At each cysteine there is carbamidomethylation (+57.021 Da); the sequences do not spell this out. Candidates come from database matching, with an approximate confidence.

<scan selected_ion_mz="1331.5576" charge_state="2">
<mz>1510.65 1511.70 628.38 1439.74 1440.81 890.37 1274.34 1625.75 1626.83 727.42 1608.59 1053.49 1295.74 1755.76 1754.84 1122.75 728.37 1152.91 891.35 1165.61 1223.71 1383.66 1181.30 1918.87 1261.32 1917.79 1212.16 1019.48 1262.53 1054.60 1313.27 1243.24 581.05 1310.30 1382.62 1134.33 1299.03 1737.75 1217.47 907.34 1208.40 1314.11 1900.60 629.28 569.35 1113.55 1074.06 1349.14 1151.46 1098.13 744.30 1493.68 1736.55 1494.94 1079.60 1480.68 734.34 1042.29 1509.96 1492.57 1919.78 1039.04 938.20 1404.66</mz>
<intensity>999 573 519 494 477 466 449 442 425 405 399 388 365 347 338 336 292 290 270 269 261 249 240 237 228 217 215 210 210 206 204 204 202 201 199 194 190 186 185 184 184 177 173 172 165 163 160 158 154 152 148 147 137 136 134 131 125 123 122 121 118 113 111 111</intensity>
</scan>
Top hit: NTSDYYYEDAGSNQYYVTQHDK via the M+1 peak
Conf.: confident, 99%
Other candidates: none
Monoisotopic mass: 2660.0939 Da; Share of listed intensity explained: 64%; Protein match: SWI/SNF chromatin-remodeling complex subunit SWI1 (SWI1, P09547); Measured neutral mass: 2661.101 Da (M+1 peak); Order taken from the database: S3-D4, T18-K22
Interpreted peaks:
628.38  y5
727.42  y6
890.37  y7
1053.49  y8
1295.74  y10
1382.62  y11
1439.74  y12
1510.65  y13
1625.75  y14
1754.84  y15
1122.75  y18^2
1223.71  y20^2
1274.34  y21^2
581.05  b5
744.30  b6
907.34  b7
1151.46  b9
1480.68  b13
1608.59  b14
1493.68  y13-NH3
1737.75  y15-NH3
1019.48  b8-NH3
1134.33  b9-NH3
1917.79  y16 or b16-NH3
629.28  y5 13C
891.35  y7 13C
1054.60  y8 13C
1440.81  y12 13C
1511.70  y13 13C
1626.83  y14 13C
1755.76  y15 13C

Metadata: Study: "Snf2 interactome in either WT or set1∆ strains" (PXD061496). The sample was taken from Saccharomyces cerevisiae. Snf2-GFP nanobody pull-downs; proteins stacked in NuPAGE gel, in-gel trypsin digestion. Conditions of this sample: material: Snf2-GFP affinity purification; extract: GFP nanobody pull-down, in-gel trypsin digest. Peptides were generated by digestion with trypsin. MS/MS acquired on Orbitrap Fusion. Fragment m/z values are accurate only to about 0.5.